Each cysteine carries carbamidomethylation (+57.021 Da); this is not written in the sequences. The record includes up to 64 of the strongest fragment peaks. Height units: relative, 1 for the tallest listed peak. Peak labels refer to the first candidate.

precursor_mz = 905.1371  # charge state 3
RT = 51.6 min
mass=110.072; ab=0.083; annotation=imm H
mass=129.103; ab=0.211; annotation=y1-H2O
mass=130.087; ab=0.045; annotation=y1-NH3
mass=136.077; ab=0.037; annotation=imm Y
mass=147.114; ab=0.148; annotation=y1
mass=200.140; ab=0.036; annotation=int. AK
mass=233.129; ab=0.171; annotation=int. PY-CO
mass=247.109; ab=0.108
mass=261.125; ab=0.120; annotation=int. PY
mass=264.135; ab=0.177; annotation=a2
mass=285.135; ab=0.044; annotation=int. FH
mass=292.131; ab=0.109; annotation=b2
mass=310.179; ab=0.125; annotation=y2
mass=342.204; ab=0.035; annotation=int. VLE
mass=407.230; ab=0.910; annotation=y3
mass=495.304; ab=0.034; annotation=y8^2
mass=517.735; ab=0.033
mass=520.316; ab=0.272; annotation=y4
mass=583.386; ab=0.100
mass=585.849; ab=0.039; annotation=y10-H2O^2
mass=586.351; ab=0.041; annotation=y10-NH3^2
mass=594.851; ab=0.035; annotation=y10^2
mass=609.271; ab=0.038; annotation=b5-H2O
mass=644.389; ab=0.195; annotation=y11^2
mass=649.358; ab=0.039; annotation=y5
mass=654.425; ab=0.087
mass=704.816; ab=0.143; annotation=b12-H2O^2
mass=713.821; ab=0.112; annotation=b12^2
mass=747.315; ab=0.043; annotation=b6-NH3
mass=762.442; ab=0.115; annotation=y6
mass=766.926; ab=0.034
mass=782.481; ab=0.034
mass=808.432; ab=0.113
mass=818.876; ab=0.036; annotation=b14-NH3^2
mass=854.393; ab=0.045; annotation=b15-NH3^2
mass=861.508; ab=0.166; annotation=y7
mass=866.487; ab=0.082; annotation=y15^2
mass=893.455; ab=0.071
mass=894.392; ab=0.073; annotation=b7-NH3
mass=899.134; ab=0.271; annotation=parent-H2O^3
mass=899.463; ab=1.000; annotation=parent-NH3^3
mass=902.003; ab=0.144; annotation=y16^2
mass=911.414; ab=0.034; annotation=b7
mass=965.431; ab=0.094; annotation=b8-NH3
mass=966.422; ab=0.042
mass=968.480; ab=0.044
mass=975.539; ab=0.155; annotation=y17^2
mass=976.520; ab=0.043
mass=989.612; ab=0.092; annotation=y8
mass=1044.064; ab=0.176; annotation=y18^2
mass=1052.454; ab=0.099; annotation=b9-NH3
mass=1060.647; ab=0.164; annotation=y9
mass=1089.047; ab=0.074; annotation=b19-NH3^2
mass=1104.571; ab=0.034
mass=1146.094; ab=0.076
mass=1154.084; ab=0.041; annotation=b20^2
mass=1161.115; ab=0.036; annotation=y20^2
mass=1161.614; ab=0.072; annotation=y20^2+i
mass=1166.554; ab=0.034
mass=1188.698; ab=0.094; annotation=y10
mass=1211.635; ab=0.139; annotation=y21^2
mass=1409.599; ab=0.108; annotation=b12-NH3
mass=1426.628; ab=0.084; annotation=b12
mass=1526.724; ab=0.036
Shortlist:
- QYTSFHFASLEDVQAKVLEIPYK - very strong
Calculated mass: 2712.3799 Da
Organism: Homo sapiens
Precursor neutral mass: 2712.389 Da
Order taken from the database: Q1-Y2, S4-F5, S9-D12

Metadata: Organism(s): Homo sapiens. Proteins were subjected to digestion with trypsin. Peptides were fragmented with HCD.